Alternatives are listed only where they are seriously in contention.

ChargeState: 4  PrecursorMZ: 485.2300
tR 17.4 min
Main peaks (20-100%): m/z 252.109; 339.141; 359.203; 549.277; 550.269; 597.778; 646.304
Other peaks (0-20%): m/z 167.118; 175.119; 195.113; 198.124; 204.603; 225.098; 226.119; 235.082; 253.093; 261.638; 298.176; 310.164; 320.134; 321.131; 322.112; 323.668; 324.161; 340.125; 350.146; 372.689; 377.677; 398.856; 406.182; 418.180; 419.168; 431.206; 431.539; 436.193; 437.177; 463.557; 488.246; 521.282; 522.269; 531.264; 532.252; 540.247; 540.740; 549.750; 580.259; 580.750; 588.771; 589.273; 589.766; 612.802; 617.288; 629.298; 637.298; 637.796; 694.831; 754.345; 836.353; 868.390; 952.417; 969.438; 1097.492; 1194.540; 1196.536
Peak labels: y(1) 175.119, y(3) 359.203, y(4) 488.246, y(5) 617.288, y(6) 754.345, y(6)++ 377.677, y(7) 868.390, y(8) 969.438, y(9) 1097.492, y(10) 1194.540, y(10)++ 597.778, y(10)+++ 398.856, y(11)++ 646.304, y(11)+++ 431.206, y(12)++ 694.831, y(12)+++ 463.557, b(2) 252.109, b(3) 339.141, b(4) 436.193, b(5) 549.277, b(6)++ 323.668, y(8)-NH3 952.417, y(9)-H2O++ 540.247, y(9)-NH3++ 540.740, y(10)-H2O++ 588.771, y(11)-H2O++ 637.298, y(11)-NH3++ 637.796, b(2)-NH3 235.082, b(3)-H2O 321.131, b(3)-NH3 322.112, b(4)-H2O 418.180, b(4)-NH3 419.168, b(5)-H2O 531.264, b(5)-NH3 532.252, b(6)-NH3 629.298, a(5) 521.282, PP-CO internal 167.118, PP internal 195.113, PQ-CO internal 198.124, HS internal 225.098, PQ internal 226.119, SPL internal 298.176, y(11)+++ isotope 431.539, y(10)-H2O++ isotope 589.273
Possible identities: {"NHSPLPPPQTNHEEPSR with an M+1 precursor": "90%"}
Theoretical neutral mass: 1935.9187 Da | Source protein: Lymphocyte cytosolic protein 2 (LCP2, Q13094) | Species: Homo sapiens

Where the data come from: Sample origin: Homo sapiens. The sample: strain: HEK293T; material: virus-like particles; genotype: GAG-unrelated bait (control). Proteins were proteolysed with trypsin. Ion dissociation was performed by HCD.